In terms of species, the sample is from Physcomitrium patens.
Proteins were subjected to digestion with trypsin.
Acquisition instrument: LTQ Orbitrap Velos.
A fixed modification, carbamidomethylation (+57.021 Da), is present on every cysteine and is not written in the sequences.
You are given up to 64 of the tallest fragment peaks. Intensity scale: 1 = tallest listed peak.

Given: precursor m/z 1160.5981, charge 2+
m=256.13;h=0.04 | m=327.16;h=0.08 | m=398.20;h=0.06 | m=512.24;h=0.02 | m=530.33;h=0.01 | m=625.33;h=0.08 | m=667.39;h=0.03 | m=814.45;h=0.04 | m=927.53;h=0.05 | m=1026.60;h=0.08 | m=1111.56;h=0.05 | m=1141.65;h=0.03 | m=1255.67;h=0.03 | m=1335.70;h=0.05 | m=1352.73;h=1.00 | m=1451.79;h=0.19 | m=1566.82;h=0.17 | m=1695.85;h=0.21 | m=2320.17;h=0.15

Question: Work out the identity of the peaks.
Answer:
530.33  y4
667.39  y5
814.45  y6
927.53  y7
1026.60  y8
1255.67  y10
1352.73  y11
1451.79  y12
1566.82  y13
1695.85  y14
256.13  b3
327.16  b4
398.20  b5
512.24  b6
625.33  b7
1335.70  y11-NH3
2320.17  precursor

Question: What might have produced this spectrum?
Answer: [Acetyl]-AAAAANLEDVPNDVLFHELLR (confidence 99%)

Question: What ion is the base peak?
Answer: m/z 1352.73 is labelled y11, which refers to the last 11 residues (PNDVLFHELLR), charge 1+.